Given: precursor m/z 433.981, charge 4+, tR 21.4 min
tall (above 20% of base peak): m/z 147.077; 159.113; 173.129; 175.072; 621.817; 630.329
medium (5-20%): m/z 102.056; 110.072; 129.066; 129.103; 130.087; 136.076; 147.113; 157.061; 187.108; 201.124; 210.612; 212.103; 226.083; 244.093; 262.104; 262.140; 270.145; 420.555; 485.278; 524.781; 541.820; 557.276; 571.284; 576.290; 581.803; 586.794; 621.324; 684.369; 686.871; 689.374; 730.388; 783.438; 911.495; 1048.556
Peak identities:
y1+ 147.113
y2+ 262.140
y5+ 571.284
y6+ 684.369
y7+ 783.438
y8+ 911.495
y9+ 1048.556
y9++ 524.781
y10++ 581.803
y11++ 630.329
y11+++ 420.555
y12++ 686.871
y13++ 730.388
b2+ 187.108
y1-H2O+ 129.103
y1-NH3+ 130.087
y11-H2O++ 621.324
y11-NH3++ 621.817
a2+ 159.113
internal SS-CO 147.077
internal SS-H2O 157.061
internal SL-CO 173.129
internal SS 175.072
internal SL 201.124
internal PN 212.103
internal SSS-H2O 244.093
internal SSS 262.104
internal PNHQV 576.290
internal PNHQVI 689.374
immonium H 110.072
Peptide call: VSSSLPNHQVIHTADK [near certain]
Mods: none; Molecular formula: C74H121N23O25; Theoretical neutral mass: 1731.8904 Da; Share of listed intensity explained: 85%; Protein match: Zinc finger protein 766 (ZNF766, Q5HY98); Neutral mass: 1731.895 Da; Order not fixed by the main ion series: V1-S2, H12-A14

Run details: This sample is of Homo sapiens origin. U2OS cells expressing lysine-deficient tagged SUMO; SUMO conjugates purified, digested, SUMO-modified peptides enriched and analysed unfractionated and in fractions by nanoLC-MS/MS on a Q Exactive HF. Sample details: strain: U2OS; material: cells; method: Q Exactive HF; fraction: F4. Protease used: trypsin. Fragmentation: HCD.